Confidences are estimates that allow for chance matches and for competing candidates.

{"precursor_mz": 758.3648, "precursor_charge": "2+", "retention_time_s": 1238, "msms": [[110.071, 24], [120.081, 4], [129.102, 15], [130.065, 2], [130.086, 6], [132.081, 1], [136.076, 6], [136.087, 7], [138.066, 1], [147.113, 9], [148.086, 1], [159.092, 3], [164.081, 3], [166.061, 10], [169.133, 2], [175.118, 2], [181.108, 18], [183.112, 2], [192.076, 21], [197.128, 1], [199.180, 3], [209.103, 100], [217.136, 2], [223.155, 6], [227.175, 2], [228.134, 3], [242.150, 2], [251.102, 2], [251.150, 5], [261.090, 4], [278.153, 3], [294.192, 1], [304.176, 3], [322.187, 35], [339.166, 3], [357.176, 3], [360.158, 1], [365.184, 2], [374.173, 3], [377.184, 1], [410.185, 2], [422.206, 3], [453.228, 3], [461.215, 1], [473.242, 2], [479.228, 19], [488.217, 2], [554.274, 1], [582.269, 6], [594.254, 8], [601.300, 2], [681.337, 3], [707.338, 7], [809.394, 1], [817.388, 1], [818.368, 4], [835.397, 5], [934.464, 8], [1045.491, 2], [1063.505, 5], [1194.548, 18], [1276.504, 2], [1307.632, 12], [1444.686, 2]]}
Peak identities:
147.113: y(1) +K
278.153: y(2) +M
365.184: y(3) +S
422.206: y(4) +G
479.228: y(5) +G
594.254: y(6) +N[Deamidated]
707.338: y(7) +I
835.397: y(8) +Q
934.464: y(9) +V
1063.505: y(10) +E
1194.548: y(11) +M
1307.632: y(12) +I
1444.686: y(13) +H
209.103: b(2) +AH
322.187: b(3) +I
453.228: b(4) +M
582.269: b(5) +E
681.337: b(6) +V
809.394: b(7) +Q
129.102: y(1)-H2O
130.086: y(1)-NH3
461.215: y(5)-H2O
817.388: y(8)-H2O
818.368: y(8)-NH3
1045.491: y(10)-H2O
304.176: b(3)-H2O
181.108: a(2)
294.192: a(3)
554.274: a(5)
223.155: internal-HI-CO
228.134: internal-VQ
242.150: internal-QI
251.150: internal-HI
261.090: internal-ME
339.166: internal-EVQ-H2O
357.176: internal-EVQ
360.158: internal-MEV
374.173: internal-IME
473.242: internal-IMEV
488.217: internal-MEVQ
110.071: Imm-H
Top hit: AHIMEVQIN[Deamidated]GGSMK
Estimated confidence: secure, 99%
PTMs: deamidation on N9; Mass error: -4.7 ppm; Backbone bonds with an ion: 13 of 13; Taxon: Plasmodium falciparum; Residues whose order the peaks leave open: none

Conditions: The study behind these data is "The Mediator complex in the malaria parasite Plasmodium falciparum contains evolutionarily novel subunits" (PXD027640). The specimen is from Plasmodium falciparum 3D7. Cleaved with trypsin. Instrument of acquisition: Q Exactive.